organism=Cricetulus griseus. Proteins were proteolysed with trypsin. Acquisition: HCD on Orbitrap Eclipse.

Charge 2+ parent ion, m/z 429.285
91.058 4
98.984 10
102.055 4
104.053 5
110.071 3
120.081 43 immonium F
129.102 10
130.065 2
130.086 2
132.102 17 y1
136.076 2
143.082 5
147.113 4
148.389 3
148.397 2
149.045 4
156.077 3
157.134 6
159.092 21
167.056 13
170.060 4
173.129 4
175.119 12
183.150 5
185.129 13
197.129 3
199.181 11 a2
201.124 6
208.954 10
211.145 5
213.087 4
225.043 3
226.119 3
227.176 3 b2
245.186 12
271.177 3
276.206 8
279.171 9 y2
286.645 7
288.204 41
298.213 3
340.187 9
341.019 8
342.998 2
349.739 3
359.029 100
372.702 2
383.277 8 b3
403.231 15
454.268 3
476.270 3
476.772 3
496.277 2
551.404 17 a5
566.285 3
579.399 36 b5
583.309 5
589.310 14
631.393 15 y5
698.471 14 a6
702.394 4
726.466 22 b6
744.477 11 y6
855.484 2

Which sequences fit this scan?
1) IIRPVFL - 0.95